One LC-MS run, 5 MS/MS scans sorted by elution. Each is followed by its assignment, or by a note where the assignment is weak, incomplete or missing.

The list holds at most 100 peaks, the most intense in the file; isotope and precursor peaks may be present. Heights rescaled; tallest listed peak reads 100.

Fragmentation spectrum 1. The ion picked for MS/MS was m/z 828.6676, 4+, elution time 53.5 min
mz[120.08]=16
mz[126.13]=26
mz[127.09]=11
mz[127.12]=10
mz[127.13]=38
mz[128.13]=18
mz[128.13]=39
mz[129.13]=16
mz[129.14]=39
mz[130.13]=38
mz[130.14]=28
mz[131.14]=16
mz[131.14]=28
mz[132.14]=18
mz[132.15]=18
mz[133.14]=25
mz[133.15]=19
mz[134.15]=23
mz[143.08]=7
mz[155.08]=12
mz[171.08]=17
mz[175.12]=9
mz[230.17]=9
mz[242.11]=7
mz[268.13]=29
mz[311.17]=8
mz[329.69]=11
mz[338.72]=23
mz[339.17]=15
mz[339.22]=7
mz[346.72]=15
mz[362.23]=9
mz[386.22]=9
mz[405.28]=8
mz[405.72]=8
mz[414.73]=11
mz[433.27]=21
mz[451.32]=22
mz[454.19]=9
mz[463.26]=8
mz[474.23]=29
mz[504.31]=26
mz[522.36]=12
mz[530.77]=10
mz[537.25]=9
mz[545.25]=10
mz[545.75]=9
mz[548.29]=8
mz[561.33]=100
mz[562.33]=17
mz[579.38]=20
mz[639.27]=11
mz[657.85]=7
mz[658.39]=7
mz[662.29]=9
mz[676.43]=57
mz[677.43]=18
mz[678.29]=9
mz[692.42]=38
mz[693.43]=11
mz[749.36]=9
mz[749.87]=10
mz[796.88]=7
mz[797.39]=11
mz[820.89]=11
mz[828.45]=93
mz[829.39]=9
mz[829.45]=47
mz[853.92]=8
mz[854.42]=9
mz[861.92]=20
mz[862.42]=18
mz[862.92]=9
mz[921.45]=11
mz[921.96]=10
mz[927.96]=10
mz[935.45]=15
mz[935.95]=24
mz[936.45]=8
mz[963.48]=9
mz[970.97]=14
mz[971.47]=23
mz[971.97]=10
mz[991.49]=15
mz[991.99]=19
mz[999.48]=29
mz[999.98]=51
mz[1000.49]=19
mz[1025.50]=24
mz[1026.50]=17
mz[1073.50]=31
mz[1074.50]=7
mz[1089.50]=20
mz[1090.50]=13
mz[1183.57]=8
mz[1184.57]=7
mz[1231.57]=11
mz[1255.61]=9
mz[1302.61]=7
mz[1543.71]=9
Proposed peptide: [TMTpro]-GAP[Oxidation]GDRGEP[Oxidation]GPP[Oxidation]GPAGFAGPP[Oxidation]GADGQPGAK[TMTpro]
Confidence: 40%
Other possibilities: [TMTpro]-GAP[Oxidation]GDRGEP[Oxidation]GPP[Oxidation]GPAGFAGPPGADGQP[Oxidation]GAK[TMTpro], probability 30%
Too few site-determining ions to place the modification firmly.
Explained peaks for the leading candidate: [(120.08, "imm(F)"), (126.13, "reporter ion"), (127.12, "reporter ion"), (127.13, "reporter ion"), (128.13, "reporter ion"), (128.13, "reporter ion"), (129.13, "reporter ion"), (129.14, "reporter ion"), (130.13, "reporter ion"), (130.14, "reporter ion"), (131.14, "reporter ion"), (131.14, "reporter ion"), (132.14, "reporter ion"), (132.15, "reporter ion"), (133.14, "reporter ion"), (133.15, "reporter ion"), (134.15, "reporter ion"), (242.11, "internal AP[Oxidation]G"), (268.13, "internal P[Oxidation]GP"), (338.72, "y4++"), (339.17, "internal P[Oxidation]GPA"), (339.22, "y4++ 13C"), (362.23, "b1"), (405.28, "a2"), (433.27, "b2"), (451.32, "y1"), (454.19, "internal PP[Oxidation]GAD"), (522.36, "y2"), (530.77, "b8++"), (579.38, "y3"), (657.85, "y11++"), (676.43, "y4"), (677.43, "y4 13C"), (749.36, "b13++"), (749.87, "b13++ 13C"), (861.92, "b16++"), (862.42, "b16++ 13C"), (862.92, "b16++ 13C2"), (935.45, "b17++"), (935.95, "b17++ 13C"), (936.45, "b17++ 13C2"), (970.97, "b18++"), (971.47, "b18++ 13C"), (971.97, "b18++ 13C2"), (999.48, "b19++"), (999.98, "b19++ 13C"), (1000.49, "b19++ 13C2")]

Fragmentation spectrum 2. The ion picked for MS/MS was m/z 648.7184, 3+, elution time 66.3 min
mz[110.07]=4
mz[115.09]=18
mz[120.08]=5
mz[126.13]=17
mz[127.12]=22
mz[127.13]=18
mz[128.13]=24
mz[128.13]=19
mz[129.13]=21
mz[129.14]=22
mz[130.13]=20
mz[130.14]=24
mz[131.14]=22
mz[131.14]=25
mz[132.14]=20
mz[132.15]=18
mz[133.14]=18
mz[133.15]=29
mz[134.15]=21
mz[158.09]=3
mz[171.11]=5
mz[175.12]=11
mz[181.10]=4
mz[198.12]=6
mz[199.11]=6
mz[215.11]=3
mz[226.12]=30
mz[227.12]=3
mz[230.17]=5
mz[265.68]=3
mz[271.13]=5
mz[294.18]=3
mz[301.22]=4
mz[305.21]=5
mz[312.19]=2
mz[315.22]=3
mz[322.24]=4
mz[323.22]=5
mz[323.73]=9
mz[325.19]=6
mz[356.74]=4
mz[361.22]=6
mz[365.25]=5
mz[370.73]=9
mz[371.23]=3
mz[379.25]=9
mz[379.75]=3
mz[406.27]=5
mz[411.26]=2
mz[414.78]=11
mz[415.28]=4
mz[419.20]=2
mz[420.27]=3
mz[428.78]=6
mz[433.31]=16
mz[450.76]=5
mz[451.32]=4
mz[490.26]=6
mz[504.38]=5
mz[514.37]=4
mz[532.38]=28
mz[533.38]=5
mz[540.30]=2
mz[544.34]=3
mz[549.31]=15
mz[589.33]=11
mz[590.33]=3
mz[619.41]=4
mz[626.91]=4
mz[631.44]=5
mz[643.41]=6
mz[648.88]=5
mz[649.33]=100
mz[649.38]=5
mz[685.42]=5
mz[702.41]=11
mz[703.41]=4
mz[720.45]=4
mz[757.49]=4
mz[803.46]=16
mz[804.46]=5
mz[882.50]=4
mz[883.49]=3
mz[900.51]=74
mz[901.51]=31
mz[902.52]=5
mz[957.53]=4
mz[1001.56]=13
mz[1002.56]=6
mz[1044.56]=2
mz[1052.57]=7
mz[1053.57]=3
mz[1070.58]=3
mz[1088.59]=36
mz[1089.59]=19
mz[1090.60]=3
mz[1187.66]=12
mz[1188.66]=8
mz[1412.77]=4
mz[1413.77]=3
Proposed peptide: [TMTpro]-KVPQVSTPTLVEVSR
Confidence: 85%
Other possibilities: K[TMTpro]VPQVSTPTLVEVSR, probability 15%
Too few site-determining ions to place the modification firmly.
Modifications: a TMTpro tag on the N-terminus
Explained peaks for the leading candidate: [(126.13, "reporter ion"), (127.12, "reporter ion"), (127.13, "reporter ion"), (128.13, "reporter ion"), (128.13, "reporter ion"), (129.13, "reporter ion"), (129.14, "reporter ion"), (130.13, "reporter ion"), (130.14, "reporter ion"), (131.14, "reporter ion"), (131.14, "reporter ion"), (132.14, "reporter ion"), (132.15, "reporter ion"), (133.14, "reporter ion"), (133.15, "reporter ion"), (134.15, "reporter ion"), (158.09, "y1-NH3"), (171.11, "internal TP-CO"), (175.12, "y1"), (181.10, "internal TP-H2O"), (198.12, "internal PQ-CO"), (199.11, "internal TP"), (226.12, "internal PQ"), (227.12, "internal PQ 13C"), (294.18, "internal PTL-H2O"), (305.21, "intact tag"), (312.19, "internal PTL"), (315.22, "b3++"), (325.19, "internal VPQ"), (361.22, "y3"), (370.73, "b4-NH3++"), (371.23, "b4-NH3++ 13C"), (379.25, "b4++"), (379.75, "b4++ 13C"), (411.26, "internal PTLV"), (420.27, "b5-NH3++"), (428.78, "b5++"), (433.31, "b1"), (450.76, "y8++"), (490.26, "y4"), (504.38, "a2"), (514.37, "b2-H2O"), (532.38, "b2"), (533.38, "b2 13C"), (540.30, "internal PTLVE"), (589.33, "y5"), (590.33, "y5 13C"), (702.41, "y6"), (703.41, "y6 13C"), (757.49, "b4"), (803.46, "y7"), (804.46, "y7 13C"), (882.50, "y8-H2O"), (883.49, "y8-NH3"), (900.51, "y8"), (901.51, "y8 13C"), (902.52, "y8 13C2"), (1001.56, "y9"), (1002.56, "y9 13C"), (1070.58, "y10-H2O"), (1088.59, "y10"), (1089.59, "y10 13C"), (1090.60, "y10 13C2"), (1187.66, "y11"), (1188.66, "y11 13C"), (1412.77, "y13"), (1413.77, "y13 13C")]

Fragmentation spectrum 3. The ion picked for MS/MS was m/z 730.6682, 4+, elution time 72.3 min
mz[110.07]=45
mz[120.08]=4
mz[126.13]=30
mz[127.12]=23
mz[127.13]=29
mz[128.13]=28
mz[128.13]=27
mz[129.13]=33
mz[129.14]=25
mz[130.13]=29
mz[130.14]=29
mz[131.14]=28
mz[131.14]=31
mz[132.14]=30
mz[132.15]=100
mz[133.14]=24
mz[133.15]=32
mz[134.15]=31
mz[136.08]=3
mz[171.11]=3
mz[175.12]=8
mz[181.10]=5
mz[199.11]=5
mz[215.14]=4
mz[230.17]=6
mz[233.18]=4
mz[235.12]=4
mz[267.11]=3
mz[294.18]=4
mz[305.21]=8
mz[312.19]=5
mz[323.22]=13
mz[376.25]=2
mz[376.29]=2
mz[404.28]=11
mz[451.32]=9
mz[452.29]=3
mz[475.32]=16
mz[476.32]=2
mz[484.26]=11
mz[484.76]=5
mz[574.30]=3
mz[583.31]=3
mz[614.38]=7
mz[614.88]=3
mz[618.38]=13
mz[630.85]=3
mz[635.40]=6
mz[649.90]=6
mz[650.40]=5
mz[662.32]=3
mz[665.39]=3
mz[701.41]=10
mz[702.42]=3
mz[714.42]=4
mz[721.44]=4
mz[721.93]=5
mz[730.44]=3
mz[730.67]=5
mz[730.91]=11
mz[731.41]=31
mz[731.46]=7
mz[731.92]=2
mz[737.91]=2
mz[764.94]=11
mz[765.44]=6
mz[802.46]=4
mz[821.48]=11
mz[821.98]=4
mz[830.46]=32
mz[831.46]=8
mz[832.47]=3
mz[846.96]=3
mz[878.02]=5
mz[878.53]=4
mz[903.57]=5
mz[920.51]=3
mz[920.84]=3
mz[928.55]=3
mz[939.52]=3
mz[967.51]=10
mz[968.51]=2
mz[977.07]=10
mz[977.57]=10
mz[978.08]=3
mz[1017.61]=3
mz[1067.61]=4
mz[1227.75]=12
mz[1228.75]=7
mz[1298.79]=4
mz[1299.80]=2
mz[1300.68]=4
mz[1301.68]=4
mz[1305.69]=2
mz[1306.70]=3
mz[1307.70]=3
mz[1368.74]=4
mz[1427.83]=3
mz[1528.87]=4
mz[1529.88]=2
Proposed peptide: unidentified

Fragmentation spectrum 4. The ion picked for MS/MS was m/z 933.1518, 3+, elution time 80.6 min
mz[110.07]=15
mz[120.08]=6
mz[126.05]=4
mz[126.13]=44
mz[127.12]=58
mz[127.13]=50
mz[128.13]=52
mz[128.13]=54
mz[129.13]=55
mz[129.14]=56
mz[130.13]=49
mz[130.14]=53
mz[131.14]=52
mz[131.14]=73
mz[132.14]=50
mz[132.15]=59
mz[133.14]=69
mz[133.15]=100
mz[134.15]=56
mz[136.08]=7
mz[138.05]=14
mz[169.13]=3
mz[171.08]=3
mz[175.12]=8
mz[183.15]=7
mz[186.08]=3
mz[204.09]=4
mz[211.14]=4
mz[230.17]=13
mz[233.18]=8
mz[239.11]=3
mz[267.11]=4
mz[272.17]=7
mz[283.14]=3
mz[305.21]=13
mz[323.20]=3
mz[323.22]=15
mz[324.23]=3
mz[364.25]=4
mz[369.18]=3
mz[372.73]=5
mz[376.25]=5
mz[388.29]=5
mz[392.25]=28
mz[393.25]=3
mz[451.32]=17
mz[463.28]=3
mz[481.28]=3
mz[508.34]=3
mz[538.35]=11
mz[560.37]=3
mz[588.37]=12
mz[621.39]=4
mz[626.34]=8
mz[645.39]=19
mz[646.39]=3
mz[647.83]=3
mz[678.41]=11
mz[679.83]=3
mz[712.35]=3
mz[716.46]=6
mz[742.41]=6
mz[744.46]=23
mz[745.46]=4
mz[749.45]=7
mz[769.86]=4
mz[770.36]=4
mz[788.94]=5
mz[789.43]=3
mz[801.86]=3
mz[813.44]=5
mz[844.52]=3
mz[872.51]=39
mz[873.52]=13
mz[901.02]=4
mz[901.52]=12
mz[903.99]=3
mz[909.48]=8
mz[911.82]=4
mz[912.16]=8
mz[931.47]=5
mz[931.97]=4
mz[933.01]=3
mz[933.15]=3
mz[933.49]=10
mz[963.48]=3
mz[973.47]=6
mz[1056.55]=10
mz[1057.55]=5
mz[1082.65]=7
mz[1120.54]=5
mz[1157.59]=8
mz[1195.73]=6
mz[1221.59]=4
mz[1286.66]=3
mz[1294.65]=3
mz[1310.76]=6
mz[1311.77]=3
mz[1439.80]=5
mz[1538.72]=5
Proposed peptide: [TMTpro]-SPVGVQPILN[Deamidated]EHTFC[Carbamidomethyl]AGM[Oxidation]SK[TMTpro]
Confidence: 99%
Modifications: a TMTpro tag on the N-terminus, deamidation on N10, carbamidomethylation on C15, oxidation on M18 and a TMTpro tag on K20; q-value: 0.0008; Source protein: Haptoglobin (HP, P00738); Location: 326-345
Explained peaks: [(110.07, "imm(H)"), (120.08, "imm(F)"), (126.13, "reporter ion"), (127.12, "reporter ion"), (127.13, "reporter ion"), (128.13, "reporter ion"), (128.13, "reporter ion"), (129.13, "reporter ion"), (129.14, "reporter ion"), (130.13, "reporter ion"), (130.14, "reporter ion"), (131.14, "reporter ion"), (131.14, "reporter ion"), (132.14, "reporter ion"), (132.15, "reporter ion"), (133.14, "reporter ion"), (133.15, "reporter ion"), (134.15, "reporter ion"), (183.15, "internal PI-CO"), (211.14, "internal PI"), (239.11, "internal HT"), (267.11, "internal EH"), (305.21, "intact tag"), (324.23, "internal PIL"), (364.25, "a1"), (392.25, "b1"), (393.25, "b1 13C"), (451.32, "y1"), (481.28, "internal PVGVQ"), (538.35, "y2"), (560.37, "a3"), (588.37, "b3"), (621.39, "y3-CH4SO"), (645.39, "b4"), (646.39, "b4 13C"), (647.83, "y9-CH4SO++"), (678.41, "y4-CH4SO"), (679.83, "y9++"), (716.46, "a5"), (742.41, "y4"), (744.46, "b5"), (745.46, "b5 13C"), (749.45, "y5-CH4SO"), (769.86, "y11-CH4SO++"), (770.36, "y11-CH4SO++ 13C"), (788.94, "b12++"), (789.43, "b12++ 13C"), (801.86, "y11++"), (813.44, "y5"), (844.52, "a6"), (872.51, "b6"), (873.52, "b6 13C"), (903.99, "b14-H2O++"), (909.48, "y6-CH4SO"), (911.82, "precursor-CH4SO+++"), (912.16, "precursor-CH4SO+++ 13C"), (931.47, "y14-CH4SO++"), (931.97, "y14-CH4SO++ 13C"), (933.15, "precursor+++"), (933.49, "precursor+++ 13C"), (963.48, "y14++"), (973.47, "y6"), (1056.55, "y7-CH4SO"), (1057.55, "y7-CH4SO 13C"), (1082.65, "b8"), (1120.54, "y7"), (1157.59, "y8-CH4SO"), (1195.73, "b9"), (1221.59, "y8"), (1294.65, "y9-CH4SO"), (1310.76, "b10"), (1311.77, "b10 13C"), (1439.80, "b11"), (1538.72, "y11-CH4SO")]

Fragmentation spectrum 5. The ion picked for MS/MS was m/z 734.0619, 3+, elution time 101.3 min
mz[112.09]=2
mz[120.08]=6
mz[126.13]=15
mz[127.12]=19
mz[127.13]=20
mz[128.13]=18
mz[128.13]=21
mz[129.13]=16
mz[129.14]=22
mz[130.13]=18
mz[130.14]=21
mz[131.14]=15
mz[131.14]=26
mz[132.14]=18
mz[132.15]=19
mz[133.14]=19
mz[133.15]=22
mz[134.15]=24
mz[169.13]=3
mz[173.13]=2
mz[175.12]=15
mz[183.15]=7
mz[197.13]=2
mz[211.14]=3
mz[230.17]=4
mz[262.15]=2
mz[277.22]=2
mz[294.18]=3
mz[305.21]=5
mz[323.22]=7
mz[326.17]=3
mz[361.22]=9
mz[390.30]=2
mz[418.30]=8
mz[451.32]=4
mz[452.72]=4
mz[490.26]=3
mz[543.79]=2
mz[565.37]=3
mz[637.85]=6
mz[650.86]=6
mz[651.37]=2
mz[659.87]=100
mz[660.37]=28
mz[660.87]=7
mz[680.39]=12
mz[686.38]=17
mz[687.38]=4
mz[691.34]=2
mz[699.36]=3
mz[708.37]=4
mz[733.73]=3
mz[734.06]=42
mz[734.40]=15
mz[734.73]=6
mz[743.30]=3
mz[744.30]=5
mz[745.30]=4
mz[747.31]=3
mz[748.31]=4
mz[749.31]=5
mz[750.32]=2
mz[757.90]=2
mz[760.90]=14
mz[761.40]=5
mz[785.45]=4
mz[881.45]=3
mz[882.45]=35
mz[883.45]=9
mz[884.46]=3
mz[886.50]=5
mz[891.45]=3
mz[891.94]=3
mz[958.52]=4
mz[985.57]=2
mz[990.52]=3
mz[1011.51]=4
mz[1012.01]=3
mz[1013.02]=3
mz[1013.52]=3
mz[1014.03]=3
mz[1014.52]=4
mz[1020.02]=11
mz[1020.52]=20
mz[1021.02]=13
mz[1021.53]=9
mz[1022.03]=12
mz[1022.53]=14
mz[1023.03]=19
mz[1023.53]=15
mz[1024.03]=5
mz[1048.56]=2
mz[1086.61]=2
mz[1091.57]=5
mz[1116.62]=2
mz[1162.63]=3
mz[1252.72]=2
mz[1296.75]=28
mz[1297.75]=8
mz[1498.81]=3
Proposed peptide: [TMTpro]-LFDSDPITVTVPVEVSR with a sodium ion in place of a proton (+21.982 Da) (unlocalised)
Confidence: 90%
Source protein: Clusterin (CLU, P10909); Location: 409-425
Explained peaks: [(112.09, "imm(R-NH3)"), (120.08, "imm(F)"), (126.13, "reporter ion"), (127.12, "reporter ion"), (127.13, "reporter ion"), (128.13, "reporter ion"), (128.13, "reporter ion"), (129.13, "reporter ion"), (129.14, "reporter ion"), (130.13, "reporter ion"), (130.14, "reporter ion"), (131.14, "reporter ion"), (131.14, "reporter ion"), (132.14, "reporter ion"), (132.15, "reporter ion"), (133.14, "reporter ion"), (133.15, "reporter ion"), (134.15, "reporter ion"), (175.12, "y1"), (262.15, "y2"), (305.21, "intact tag"), (326.17, "internal PVE"), (361.22, "y3"), (390.30, "a1"), (418.30, "b1"), (490.26, "y4"), (565.37, "b2"), (680.39, "b3"), (686.38, "y6"), (687.38, "y6 13C"), (734.06, "precursor+++"), (734.40, "precursor+++ 13C"), (734.73, "precursor+++ 13C2"), (760.90, "y14++"), (761.40, "y14++ 13C"), (785.45, "y7"), (886.50, "y8"), (985.57, "y9"), (1086.61, "y10"), (1296.75, "y12"), (1297.75, "y12 13C")]

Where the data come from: This one is from Homo sapiens. Cleaved with trypsin. Tandem mass spectra were obtained on Orbitrap Exploris 480 by means of HCD fragmentation.